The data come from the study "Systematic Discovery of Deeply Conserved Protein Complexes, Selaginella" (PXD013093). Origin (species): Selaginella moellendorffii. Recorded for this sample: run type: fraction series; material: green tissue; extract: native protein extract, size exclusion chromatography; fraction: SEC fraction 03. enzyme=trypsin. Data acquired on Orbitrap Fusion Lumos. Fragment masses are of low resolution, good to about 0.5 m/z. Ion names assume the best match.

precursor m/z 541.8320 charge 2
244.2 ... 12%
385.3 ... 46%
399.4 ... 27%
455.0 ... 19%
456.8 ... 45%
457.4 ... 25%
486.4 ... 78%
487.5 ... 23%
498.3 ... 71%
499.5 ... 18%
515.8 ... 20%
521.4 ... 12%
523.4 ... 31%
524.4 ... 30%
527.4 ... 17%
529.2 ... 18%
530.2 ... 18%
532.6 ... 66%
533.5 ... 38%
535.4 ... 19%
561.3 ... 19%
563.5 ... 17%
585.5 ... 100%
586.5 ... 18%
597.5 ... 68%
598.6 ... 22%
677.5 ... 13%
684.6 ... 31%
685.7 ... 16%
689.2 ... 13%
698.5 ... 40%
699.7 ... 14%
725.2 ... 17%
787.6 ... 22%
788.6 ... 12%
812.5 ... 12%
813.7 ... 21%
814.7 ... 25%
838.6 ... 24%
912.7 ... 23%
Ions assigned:
385.3	y3
486.4	y4
585.5	y5
684.6	y6
813.7	y7
912.7	y8
456.8	y8++
399.4	b4
498.3	b5
597.5	b6
698.5	b7
532.6	precursor-H2O++
487.5	y4 M+1
499.5	b5 M+1
586.5	y5 M+1
598.6	b6 M+1
685.7	y6 M+1
699.7	b7 M+1
Shortlist: {"AVVEVVTPLR": 0.99}
Mods: none; Calculated monoisotopic mass: 1081.6495 Da; Precursor error: -0.1 ppm; Matched intensity: 63%; Cleavages seen: 6 of 9; Neutral mass: 1081.649 Da